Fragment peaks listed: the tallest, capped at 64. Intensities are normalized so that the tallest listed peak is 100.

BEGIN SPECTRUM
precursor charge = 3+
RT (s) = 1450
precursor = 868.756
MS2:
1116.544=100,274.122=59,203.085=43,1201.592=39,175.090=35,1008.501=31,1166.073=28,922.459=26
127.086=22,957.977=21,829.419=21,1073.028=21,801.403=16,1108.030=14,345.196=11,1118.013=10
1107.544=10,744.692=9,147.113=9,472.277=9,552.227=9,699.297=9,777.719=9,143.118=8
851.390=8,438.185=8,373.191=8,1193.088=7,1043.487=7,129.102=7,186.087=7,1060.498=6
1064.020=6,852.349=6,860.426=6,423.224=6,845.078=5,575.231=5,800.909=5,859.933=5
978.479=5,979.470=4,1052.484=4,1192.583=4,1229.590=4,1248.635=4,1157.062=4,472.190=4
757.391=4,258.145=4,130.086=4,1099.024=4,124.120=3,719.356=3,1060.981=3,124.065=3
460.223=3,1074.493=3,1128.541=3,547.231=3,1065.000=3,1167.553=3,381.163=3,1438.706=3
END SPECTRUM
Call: AMAVSETAWGSHKNRPSLEEFEK
Est. probability: 0.99
Matched intensity: 75% | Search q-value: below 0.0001 | From protein: beta-N-acetylhexosaminidase (Amuc_1032, B2UQX3) | Protein's organism: Akkermansia muciniphila | Order not fixed by the main ion series: H12-K13, N14-R15, P16-E20, F21-E22
Identified fragments:
- y19++, 1116.544
- b3, 274.122
- b2, 203.085
- y21++, 1201.592
- a2, 175.090
- y17++, 1008.501
- y20++, 1166.073
- y15++, 922.459
- y16++, 957.977
- y14++, 829.419
- y18++, 1073.028
- y21+++, 801.403
- y19-NH3++, 1108.030
- a4, 345.196
- y19-H2O++, 1107.544
- y1, 147.113
- y20+++, 777.719
- b4, 373.191
- y21-NH3++, 1193.088
- y1-H2O, 129.102
- y18-H2O++, 1064.020
- y3, 423.224
- y22+++, 845.078
- y13++, 800.909
- y8, 978.479
- y21-H2O++, 1192.583
- y10, 1248.635
- y20-H2O++, 1157.062
- y12++, 757.391
- y2-H2O, 258.145
- y1-NH3, 130.086
- b5, 460.223

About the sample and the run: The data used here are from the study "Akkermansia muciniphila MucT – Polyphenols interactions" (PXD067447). Biological source: Akkermansia muciniphila ATCC BAA-835. Sample conditions: strain: MucT (ATCC BAA-835); material: cells; medium: basal medium; treatment: vehicle control; time: 21 h. Digestion protease: trypsin. Note that the data were acquired on Orbitrap Exploris 480 with HCD fragmentation.